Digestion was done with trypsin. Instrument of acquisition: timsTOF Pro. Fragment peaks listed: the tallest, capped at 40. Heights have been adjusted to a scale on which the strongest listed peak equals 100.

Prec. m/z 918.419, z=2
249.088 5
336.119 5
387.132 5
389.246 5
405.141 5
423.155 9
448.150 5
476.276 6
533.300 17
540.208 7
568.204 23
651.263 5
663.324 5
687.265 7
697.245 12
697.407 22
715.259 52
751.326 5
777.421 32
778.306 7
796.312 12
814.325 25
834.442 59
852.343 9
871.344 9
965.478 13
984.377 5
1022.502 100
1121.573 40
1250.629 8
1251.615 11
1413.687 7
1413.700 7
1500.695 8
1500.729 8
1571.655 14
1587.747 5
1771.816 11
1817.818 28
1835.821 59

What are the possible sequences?
#1 M[+15.9949]TSSYEVGMGPFGSITR (very high, 99%)

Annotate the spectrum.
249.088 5 b2
336.119 5 b3
387.132 5 ?
389.246 5 y3
405.141 5 b4-H2O
423.155 9 b4
448.150 5 ?
476.276 6 y4
533.300 17 y5
540.208 7 ?
568.204 23 b5-H2O
651.263 5 b6-CH4SO
663.324 5 ?
687.265 7 a6
697.245 12 b6-H2O
697.407 22 ?
715.259 52 b6
751.326 5 ?
777.421 32 y7
778.306 7 ?
796.312 12 b7-H2O
814.325 25 b7
834.442 59 y8
852.343 9 ?
871.344 9 b8
965.478 13 y9
984.377 5 b9-H2O
1022.502 100 y10
1121.573 40 y11
1250.629 8 y12
1251.615 11 ?
1413.687 7 y13
1413.700 7 ?
1500.695 8 ?
1500.729 8 y14
1571.655 14 ?
1587.747 5 y15
1771.816 11 ?
1817.818 28 ?
1835.821 59 prec